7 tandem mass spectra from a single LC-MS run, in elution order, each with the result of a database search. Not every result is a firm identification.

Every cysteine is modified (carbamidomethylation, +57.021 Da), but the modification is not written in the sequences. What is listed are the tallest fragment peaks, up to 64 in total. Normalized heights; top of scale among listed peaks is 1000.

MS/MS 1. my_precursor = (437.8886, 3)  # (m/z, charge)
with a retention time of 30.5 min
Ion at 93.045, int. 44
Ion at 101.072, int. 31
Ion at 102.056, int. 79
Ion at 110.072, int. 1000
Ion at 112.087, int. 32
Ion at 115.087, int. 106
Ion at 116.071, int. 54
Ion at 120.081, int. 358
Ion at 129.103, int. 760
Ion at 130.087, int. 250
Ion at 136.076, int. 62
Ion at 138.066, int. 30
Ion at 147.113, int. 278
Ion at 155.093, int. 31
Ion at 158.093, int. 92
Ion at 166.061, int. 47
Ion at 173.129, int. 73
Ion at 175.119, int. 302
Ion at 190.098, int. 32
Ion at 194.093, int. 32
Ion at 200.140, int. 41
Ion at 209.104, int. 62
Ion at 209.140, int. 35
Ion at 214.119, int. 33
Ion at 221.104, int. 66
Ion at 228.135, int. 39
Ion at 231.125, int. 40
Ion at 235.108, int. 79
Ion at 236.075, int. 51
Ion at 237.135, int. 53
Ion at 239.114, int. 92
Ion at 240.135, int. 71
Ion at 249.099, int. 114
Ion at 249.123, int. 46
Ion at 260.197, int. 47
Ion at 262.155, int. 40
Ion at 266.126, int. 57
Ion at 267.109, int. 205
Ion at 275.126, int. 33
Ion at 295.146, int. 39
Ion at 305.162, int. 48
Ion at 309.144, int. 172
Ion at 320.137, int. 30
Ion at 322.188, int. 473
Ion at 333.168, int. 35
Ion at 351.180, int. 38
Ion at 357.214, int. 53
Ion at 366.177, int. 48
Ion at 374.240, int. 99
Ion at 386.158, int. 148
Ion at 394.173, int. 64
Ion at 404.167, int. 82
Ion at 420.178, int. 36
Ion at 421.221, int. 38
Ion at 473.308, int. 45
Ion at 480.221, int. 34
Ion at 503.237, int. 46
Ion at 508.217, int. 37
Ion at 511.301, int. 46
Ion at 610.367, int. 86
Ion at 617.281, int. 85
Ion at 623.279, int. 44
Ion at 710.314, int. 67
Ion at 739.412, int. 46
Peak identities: 101.072: immonium Q, 102.056: a1, 110.072: immonium H, 120.081: immonium F, 129.103: y1-18, 130.087: y1-17, 147.113: y1, 240.135: b2-18, 357.214: y3-17, 374.240: y3, 386.158: internal EHH-18, 404.167: internal EHH, 511.301: y4
Proposed peptide: EKFEEHHQVK as its M+1 isotope
P(correct): 60%
Other possibilities: something unlisted, 40%

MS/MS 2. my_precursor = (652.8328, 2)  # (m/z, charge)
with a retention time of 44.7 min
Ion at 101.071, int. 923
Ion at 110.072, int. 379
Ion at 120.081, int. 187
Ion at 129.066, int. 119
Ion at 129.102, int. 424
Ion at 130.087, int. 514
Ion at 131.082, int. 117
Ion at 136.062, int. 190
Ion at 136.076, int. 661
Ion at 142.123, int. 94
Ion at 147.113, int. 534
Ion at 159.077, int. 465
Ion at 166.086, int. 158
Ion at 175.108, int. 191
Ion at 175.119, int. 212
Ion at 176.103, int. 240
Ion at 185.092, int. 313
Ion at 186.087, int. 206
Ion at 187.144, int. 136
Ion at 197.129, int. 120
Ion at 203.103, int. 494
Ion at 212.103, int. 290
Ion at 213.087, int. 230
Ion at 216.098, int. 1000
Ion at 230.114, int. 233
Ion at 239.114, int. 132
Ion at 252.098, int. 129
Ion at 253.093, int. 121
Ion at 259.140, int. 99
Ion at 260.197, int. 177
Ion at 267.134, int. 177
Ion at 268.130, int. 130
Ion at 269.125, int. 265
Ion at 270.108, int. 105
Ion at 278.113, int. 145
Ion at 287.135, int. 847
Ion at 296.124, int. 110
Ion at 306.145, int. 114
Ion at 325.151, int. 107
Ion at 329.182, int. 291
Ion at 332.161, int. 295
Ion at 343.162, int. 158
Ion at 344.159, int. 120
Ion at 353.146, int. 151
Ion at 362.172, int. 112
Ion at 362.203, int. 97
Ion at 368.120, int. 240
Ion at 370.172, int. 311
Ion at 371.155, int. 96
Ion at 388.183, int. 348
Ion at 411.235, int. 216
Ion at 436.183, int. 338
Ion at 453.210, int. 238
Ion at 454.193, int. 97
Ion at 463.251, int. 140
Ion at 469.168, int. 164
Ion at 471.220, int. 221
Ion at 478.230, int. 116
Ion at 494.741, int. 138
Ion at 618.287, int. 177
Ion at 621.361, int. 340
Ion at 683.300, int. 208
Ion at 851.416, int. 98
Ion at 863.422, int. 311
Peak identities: 110.072: immonium H, 129.102: y1-18, 130.087: y1-17, 136.076: immonium Y, 147.113: y1, 187.144: a2, 197.129: b2-18, 260.197: y2, 344.159: internal PTY-18, 362.172: internal PTY, 368.120: internal HDD, 469.168: internal THDD, 494.741: y8(2+), 621.361: y5, 683.300: b6, 851.416: y7
Proposed peptide: ITTHDDPTYIK as its M+1 isotope
P(correct): 99%

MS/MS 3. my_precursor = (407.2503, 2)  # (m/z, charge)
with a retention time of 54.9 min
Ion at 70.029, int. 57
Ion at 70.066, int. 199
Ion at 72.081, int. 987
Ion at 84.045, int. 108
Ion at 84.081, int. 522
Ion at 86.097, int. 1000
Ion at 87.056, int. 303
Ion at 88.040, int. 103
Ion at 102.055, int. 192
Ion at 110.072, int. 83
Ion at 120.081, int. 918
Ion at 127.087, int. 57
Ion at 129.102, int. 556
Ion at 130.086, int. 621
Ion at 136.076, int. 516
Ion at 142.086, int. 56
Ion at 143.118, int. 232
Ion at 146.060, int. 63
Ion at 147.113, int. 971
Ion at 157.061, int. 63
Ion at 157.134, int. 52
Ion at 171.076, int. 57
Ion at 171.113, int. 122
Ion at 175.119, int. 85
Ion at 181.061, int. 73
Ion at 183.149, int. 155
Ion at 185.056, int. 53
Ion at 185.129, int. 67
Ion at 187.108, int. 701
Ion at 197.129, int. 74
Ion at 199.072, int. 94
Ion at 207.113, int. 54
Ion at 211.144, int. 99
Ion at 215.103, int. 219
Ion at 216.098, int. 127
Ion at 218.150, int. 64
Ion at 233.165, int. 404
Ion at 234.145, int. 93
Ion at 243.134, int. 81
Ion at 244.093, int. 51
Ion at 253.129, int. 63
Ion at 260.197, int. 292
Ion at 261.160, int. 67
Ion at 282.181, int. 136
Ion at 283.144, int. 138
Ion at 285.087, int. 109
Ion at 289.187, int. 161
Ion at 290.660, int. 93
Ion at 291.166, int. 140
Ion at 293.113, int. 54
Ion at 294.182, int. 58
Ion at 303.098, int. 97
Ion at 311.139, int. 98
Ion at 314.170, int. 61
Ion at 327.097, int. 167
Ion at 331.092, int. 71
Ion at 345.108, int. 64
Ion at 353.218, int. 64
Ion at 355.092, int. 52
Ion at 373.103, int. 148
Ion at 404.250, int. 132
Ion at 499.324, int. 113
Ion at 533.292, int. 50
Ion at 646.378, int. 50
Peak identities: 70.066: immonium P, 72.081: immonium V, 84.081: immonium K-17, 86.097: immonium L/I, 88.040: a1, 129.102: y1-18, 130.086: y1-17, 147.113: y1, 157.134: internal IA-28, 183.149: internal PI-28, 185.129: internal IA, 187.108: a2, 197.129: internal VP, 211.144: internal PI, 215.103: b2, 218.150: y2, 282.181: internal PIA, 289.187: y3, 314.170: b3, 353.218: internal PIAA, 499.324: y5
Proposed peptide: DVVPIAAK as its M+1 isotope
P(correct): 95%

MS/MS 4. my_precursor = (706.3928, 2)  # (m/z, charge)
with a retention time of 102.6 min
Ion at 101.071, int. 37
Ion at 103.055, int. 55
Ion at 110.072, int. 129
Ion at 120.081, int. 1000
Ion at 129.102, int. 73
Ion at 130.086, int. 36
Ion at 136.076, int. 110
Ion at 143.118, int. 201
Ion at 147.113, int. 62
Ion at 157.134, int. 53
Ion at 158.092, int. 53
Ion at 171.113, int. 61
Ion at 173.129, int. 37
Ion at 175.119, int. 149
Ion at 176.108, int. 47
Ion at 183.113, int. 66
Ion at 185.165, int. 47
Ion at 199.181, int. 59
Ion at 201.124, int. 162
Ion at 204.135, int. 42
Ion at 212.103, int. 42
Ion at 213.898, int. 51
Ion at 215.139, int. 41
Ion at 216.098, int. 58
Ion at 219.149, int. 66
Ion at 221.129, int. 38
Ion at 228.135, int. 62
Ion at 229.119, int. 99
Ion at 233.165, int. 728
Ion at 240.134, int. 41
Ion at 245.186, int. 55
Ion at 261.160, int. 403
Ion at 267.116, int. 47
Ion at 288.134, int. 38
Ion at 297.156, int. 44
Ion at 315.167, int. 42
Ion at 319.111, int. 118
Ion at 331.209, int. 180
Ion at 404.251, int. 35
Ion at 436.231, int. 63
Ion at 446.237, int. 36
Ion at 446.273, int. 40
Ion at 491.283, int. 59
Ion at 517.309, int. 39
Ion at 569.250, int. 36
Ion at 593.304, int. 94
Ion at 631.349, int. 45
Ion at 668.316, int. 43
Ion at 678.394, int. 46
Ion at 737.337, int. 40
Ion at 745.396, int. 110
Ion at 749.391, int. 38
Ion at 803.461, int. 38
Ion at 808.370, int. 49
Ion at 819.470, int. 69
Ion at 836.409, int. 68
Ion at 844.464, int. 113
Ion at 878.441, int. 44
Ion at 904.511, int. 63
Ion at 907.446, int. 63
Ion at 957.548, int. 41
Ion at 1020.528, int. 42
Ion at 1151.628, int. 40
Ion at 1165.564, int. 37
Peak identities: none made
Proposed peptide: no confident match

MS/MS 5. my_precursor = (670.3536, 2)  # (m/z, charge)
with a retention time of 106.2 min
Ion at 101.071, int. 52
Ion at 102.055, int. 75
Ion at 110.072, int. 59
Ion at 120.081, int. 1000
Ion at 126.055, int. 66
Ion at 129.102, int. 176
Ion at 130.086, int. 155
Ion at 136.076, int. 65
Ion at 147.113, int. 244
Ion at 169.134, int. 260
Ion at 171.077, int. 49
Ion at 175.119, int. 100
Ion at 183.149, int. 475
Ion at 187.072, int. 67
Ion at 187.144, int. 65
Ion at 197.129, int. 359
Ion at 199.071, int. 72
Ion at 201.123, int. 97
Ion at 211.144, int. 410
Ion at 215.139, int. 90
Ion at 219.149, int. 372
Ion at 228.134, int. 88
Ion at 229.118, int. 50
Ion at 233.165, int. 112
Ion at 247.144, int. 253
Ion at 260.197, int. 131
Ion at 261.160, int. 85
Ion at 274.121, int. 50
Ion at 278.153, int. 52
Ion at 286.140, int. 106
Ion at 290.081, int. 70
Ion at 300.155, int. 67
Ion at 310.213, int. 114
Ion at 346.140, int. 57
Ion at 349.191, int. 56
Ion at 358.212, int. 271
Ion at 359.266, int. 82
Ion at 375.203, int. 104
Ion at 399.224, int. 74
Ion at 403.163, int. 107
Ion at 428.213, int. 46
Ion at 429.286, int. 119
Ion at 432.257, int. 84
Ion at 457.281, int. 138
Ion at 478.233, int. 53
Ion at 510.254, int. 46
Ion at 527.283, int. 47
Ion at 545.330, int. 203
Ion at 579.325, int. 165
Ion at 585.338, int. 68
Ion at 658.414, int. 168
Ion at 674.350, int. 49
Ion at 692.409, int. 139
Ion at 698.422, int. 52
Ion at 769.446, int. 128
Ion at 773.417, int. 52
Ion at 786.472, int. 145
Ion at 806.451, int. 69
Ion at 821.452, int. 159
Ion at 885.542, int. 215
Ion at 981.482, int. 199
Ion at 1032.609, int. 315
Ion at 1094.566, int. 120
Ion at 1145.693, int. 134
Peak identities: 102.055: a1, 120.081: immonium F, 129.102: y1-18, 130.086: y1-17, 147.113: y1, 199.071: b2-18, 278.153: y2, 346.140: b3-18, 349.191: y3, 403.163: b4-18, 478.233: y4
Proposed peptide: ESFGLTLLEAMK as its M+1 isotope
P(correct): 85%
Other possibilities: something unlisted, 15%

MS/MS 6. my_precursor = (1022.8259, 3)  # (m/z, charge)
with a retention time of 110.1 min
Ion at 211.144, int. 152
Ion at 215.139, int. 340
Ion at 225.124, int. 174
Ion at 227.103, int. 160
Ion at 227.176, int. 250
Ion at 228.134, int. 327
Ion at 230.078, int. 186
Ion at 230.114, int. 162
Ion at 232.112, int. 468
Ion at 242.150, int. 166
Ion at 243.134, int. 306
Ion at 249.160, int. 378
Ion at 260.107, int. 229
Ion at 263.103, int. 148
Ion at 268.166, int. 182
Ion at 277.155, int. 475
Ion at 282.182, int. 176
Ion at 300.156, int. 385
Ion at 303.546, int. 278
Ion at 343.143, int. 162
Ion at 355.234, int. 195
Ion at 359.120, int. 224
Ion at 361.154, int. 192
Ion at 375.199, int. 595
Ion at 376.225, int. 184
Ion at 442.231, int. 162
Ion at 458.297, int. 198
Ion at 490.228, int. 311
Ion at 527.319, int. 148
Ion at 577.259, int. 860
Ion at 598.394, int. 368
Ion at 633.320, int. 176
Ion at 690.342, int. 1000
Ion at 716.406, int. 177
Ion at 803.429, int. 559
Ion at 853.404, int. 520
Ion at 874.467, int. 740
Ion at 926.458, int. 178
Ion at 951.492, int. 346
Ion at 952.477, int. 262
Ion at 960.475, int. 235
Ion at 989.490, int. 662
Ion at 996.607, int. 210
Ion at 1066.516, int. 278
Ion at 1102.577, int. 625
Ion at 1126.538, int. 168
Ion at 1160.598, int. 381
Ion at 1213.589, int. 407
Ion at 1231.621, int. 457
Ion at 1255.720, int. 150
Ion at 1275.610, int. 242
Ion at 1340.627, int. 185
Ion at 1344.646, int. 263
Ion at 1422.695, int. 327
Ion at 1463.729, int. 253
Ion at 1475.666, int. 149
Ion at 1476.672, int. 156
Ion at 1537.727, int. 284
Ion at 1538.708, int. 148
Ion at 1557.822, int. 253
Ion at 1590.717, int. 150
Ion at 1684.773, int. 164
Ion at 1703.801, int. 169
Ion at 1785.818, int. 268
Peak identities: 227.176: b2, 300.156: internal LDA, 355.234: b3, 359.120: internal NDE, 375.199: y3, 490.228: y4, 527.319: b5, 577.259: y5, 690.342: y6, 803.429: y7, 874.467: y8, 989.490: y9, 1102.577: y10, 1231.621: y11, 1344.646: b13-18
Proposed peptide: LIQTADSIANDGYNDELELDAILSDAER as its M+2 isotope
P(correct): 70%
Other possibilities: LIQTADSIANDGYN(deam)DELELDAILSDAER as its M+1 isotope, 15%; something unlisted, 15%

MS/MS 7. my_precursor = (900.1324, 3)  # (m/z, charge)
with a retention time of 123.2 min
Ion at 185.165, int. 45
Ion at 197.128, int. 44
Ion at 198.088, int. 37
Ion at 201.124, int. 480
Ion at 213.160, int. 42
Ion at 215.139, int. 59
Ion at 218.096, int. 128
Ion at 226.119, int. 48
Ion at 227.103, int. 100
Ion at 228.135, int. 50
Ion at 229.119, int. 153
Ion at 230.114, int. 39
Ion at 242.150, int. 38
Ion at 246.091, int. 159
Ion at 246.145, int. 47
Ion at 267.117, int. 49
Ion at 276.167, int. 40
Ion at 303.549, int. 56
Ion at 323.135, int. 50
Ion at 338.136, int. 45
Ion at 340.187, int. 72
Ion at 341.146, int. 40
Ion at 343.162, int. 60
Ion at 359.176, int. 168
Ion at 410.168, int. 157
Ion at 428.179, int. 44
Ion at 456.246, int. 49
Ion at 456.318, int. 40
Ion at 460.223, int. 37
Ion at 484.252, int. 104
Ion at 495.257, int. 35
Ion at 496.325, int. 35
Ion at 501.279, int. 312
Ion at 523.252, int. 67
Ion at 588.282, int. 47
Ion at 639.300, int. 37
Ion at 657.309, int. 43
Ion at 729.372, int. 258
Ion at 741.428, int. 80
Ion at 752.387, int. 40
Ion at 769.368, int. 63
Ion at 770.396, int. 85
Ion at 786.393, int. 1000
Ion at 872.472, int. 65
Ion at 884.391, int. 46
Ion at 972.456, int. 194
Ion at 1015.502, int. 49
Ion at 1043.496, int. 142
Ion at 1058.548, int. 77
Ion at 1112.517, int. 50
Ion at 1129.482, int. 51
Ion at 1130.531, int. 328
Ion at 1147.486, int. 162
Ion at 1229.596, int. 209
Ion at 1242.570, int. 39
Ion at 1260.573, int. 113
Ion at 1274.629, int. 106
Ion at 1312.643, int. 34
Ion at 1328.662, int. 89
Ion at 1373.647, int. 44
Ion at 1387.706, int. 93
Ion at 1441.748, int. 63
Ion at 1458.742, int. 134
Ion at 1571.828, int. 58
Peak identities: 201.124: a2, 229.119: b2, 496.325: y4, 741.428: y7, 872.472: y8, 1058.548: y9, 1274.629: y11, 1387.706: y12, 1458.742: y13, 1571.828: y14
Proposed peptide: DIQPELTSELIALSEWMGSTHVIK as its M+1 isotope
P(correct): 90%

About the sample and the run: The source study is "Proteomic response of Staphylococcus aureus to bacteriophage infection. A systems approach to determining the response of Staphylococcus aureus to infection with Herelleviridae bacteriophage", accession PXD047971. The sample was obtained from Staphylococcus aureus. The study asks how a phage-resistant clinical Staphylococcus aureus strain of sequence type 239 responds to infection with a Herelleviridae phage. Exponential cultures were either infected with phage vB_SauM-515A1 at MOI 10 or left uninfected for 30 min, in three biological replicates, and analysed by proteomics alongside transcriptomics. Proteins were digested with trypsin. Mass spectrometer: Q Exactive HF.